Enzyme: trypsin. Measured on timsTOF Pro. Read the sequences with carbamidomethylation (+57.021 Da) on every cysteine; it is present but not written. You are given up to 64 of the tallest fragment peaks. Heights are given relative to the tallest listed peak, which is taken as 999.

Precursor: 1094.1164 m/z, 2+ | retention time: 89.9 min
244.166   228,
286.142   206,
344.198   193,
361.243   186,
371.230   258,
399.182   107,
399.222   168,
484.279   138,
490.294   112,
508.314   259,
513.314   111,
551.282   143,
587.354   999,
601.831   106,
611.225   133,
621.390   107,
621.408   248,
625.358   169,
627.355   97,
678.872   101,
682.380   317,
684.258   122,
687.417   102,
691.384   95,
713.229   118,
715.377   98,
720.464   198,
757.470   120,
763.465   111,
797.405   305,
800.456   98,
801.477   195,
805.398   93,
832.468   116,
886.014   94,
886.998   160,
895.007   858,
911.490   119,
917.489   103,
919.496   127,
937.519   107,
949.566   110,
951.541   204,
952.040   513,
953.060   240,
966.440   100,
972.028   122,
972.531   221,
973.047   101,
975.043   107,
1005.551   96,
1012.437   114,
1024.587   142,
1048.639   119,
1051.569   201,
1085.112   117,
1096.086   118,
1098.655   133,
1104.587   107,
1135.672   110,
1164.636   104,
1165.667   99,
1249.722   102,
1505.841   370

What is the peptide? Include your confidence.
GLDIPSVDLIINHNVPFVPK
Confidence in the match: almost certain, 99%
Other possibilities: n/a

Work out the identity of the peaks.
244.17 = y2, 286.14 = b3, 344.20 = VPF internal, 371.23 = a4, 399.22 = b4, 490.29 = y4, 587.35 = y5, 625.36 = PSVDLI internal, 682.38 = b7, 797.41 = b8, 800.46 = y7, 886.01 = y16-H2O++, 895.01 = y16++, 937.52 = y8, 951.54 = y17++, 972.53 = b18++, 1005.55 = b10-H2O, 1051.57 = y9, 1085.11 = prec-H2O++, 1164.64 = y10, 1505.84 = y13

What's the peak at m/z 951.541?
Peak m/z 951.541 -> y17++: the last 17 residues (IPSVDLIINHNVPFVPK), charge 2+.